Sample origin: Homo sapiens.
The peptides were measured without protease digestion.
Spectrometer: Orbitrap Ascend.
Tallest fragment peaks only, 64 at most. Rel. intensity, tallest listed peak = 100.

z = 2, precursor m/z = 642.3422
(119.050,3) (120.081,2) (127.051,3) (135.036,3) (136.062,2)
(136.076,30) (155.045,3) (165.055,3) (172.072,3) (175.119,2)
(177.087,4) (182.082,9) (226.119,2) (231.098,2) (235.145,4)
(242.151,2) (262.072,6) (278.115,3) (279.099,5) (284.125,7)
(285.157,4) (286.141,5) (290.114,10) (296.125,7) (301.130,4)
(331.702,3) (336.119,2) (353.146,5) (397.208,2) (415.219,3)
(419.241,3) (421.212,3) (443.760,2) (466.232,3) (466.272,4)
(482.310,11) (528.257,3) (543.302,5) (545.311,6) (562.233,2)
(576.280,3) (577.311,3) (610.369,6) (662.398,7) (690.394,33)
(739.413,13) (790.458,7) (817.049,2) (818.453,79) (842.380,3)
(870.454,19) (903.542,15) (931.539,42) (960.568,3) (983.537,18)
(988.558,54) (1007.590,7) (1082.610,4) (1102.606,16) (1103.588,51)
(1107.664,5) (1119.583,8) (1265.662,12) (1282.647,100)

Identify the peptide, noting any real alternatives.
YVRSAIQLGNY
How sure: near certain, 99%

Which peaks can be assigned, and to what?
mz,ion
136.076,immonium Y
172.072,int(GN)
182.082,y1
235.145,a2
242.151,int(IQ)
278.115,y2-H2O
279.099,y2-NH3
285.157,int(LGN)
296.125,y2
336.119,y3-NH3
353.146,y3
419.241,b3
466.232,y4
466.272,b8^2
577.311,b5
662.398,a6
690.394,b6
790.458,a7
818.453,b7
903.542,a8
931.539,b8
960.568,a9
988.558,b9
1102.606,b10
1103.588,y10-NH3
Probably mixed in: DSVLMEQPPLR/2 at m/z 642.84, with y1 175.119, b4 415.219, y4 482.310, y5 610.369, y6 739.413, y7 870.454, y8 983.537, y9 1082.610